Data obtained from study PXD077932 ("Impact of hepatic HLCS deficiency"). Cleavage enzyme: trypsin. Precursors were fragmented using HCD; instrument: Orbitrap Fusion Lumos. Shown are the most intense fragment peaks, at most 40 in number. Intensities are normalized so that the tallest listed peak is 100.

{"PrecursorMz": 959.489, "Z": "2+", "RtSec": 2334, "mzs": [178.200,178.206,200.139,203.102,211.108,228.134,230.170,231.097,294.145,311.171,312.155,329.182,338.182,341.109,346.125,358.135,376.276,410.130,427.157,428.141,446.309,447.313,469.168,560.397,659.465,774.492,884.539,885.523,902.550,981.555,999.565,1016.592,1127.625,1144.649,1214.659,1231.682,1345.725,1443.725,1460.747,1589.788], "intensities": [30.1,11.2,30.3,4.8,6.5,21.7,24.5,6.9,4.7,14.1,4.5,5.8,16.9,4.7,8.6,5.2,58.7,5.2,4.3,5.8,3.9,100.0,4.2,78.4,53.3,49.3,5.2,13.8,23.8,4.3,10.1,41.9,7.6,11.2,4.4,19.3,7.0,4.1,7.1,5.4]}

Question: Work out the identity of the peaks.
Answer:
y1: 376.276
y2: 447.313
y3: 560.397
y4: 659.465
y5: 774.492
y6: 902.550
y7: 1016.592
y8: 1144.649
y9: 1231.682
y10: 1345.725
y11: 1460.747
y12: 1589.788
b2: 228.134
b3: 329.182
y6-18: 884.539
y6-17: 885.523
y7-17: 999.565
y8-17: 1127.625
y9-17: 1214.659
y11-17: 1443.725
b2-17: 211.108
b3-18: 311.171
b3-17: 312.155
a2: 200.139
int TE-28: 203.102
int TE: 231.097
int TED: 346.125
int NQD: 358.135
tag ion: 230.170

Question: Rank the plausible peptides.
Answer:
  NLTEDNSQNQDVIAK[TMT6plex] [secure, 99%]

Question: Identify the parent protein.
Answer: Ataxin-10 (Atxn10, P28658), residues 424 to 438.